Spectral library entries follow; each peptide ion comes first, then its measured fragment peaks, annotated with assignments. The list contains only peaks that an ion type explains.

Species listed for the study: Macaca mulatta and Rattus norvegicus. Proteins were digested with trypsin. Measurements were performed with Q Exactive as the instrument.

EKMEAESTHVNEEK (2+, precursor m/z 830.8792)
129.102 100 y1-H2O
130.086 14 y1-NH3
147.113 15 y1
240.134 47 b2-H2O
258.144 22 b2
276.156 15 y2
387.189 6 y3-H2O
389.184 19 b3
519.242 18 y4
618.307 15 y5
702.318 6 y12++
755.362 15 y6
766.360 6 y13++
821.875 7 parent-H2O++
822.374 15 parent-NH3++
856.402 7 y7
943.441 22 y8
1072.487 19 y9
1143.521 37 y10
1272.567 23 y11
1385.596 5 b12
1386.582 5 y12-NH3
1403.609 16 y12
1404.614 19 y12 13C
Chance of being right: 99%

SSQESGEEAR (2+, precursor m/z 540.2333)
84.045 43 imm E-H2O
101.071 70 imm Q
147.077 13 a2
175.071 17 b2
175.119 42 y1
246.155 18 y2
375.202 12 y3
444.195 12 y8-H2O++
561.260 41 y5
648.291 100 y6
777.331 62 y7
888.359 12 y8-NH3
905.396 10 y8
Chance of being right: 99%

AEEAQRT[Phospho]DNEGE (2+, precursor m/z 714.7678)
101.071 3 imm Q
102.055 42 imm E
112.087 5 imm R-NH3
130.049 21 y1-H2O
148.059 37 y1
173.091 81 a2
187.071 19 y2-H2O
200.102 4 int(AQ)
201.086 100 b2
205.081 35 y2
241.082 5 int(EE-H2O)
244.091 9 int(NE)
259.091 4 int(EE)
312.116 4 b3-H2O
316.114 11 y3-H2O
329.144 3 int(EAQ)
330.127 29 b3
401.164 11 b4
685.327 10 b6
802.327 10 y7-H3PO4
883.386 9 b8-H3PO4
900.302 12 y7
930.394 4 y8-H3PO4
981.361 8 b8
997.419 12 b9-H3PO4
1001.422 13 y9-H3PO4
1011.342 10 y8-NH3
1095.407 13 b9
1099.405 10 y9
1126.469 4 b10-H3PO4
1130.466 4 y10-H3PO4
1131.472 5 y10-H3PO4 13C
1210.432 5 y10-H2O
1224.438 4 b10
Chance of being right: 99%

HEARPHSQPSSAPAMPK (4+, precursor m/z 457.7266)
129.102 81 y1-H2O
130.086 22 y1-NH3
147.112 47 y1
226.154 19 y2-H2O
244.165 100 y2
249.098 11 b2-H2O
267.108 23 b2
272.146 47 y5++
300.137 11 int(PAM)
364.680 16 b6++
375.206 25 y3
399.192 13 b7-H2O++
408.196 14 b7++
446.242 24 y4
463.220 27 b8-H2O++
472.227 94 b8++
543.294 77 y5
555.264 13 b10-H2O++
598.780 23 b11-H2O++
614.329 11 y6
701.351 19 y7
943.452 17 b8
Chance of being right: 99%

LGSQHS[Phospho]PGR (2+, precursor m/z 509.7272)
84.045 13 imm Q-NH3
86.097 48 imm L/I
101.071 12 imm Q
110.071 26 imm H
112.087 6 imm R-NH3
143.117 5 a2
171.112 20 b2
175.118 23 y1
216.096 11 int(SQ)
240.132 4 b3-H2O
305.063 6 int(HS[Phospho])
311.181 5 y3-H2O
312.163 4 y3-NH3
317.129 16 y5++
329.192 100 y3
332.168 4 y6-H3PO4++
368.193 5 b4-H2O
372.154 4 y6-H2O++
372.644 11 y6-NH3++
375.684 13 y7-H3PO4++
386.197 5 b4
398.211 20 y4-H3PO4
404.197 20 y8-H3PO4++
415.667 5 y7-H2O++
424.673 12 y7++
444.175 5 y8-H2O++
453.185 25 y8++
460.737 75 parent-H3PO4++
495.264 15 a5
496.187 12 y4
500.720 6 parent-H2O++
523.260 5 b5
535.270 50 y5-H3PO4
592.283 18 b6-H3PO4
633.250 5 y5
807.382 4 y8-H3PO4
Chance of being right: 99%

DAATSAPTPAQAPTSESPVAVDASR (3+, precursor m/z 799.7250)
169.097 10 int(AP)
169.133 9 int(PV-CO)
171.112 12 int(VA)
175.118 15 y1
185.092 9 int(SP)
187.071 29 b2
197.128 8 int(PV)
199.107 18 int(PT)
226.118 5 int(AAT-H2O)
244.128 5 int(AAT)
258.108 27 b3
270.143 10 int(APT)
297.154 46 int(PAQ)
333.187 25 y3
341.144 11 b4-H2O
359.155 14 b4
367.195 5 int(APTP)
368.192 24 int(PAQA)
428.177 15 b5-H2O
448.215 22 y4
495.251 10 int(PTPAQ)
499.213 26 b6-H2O
517.223 18 b6
547.282 15 y5
566.290 22 int(PTPAQA)
618.318 28 y6
717.383 10 y7
814.442 98 y8
841.916 11 y17++
901.471 48 y9
1030.507 16 y10
1064.497 5 b12-H2O
1082.503 5 b12
1117.545 25 y11
1218.591 19 y12
1315.648 100 y13
1386.689 22 y14
Chance of being right: 99%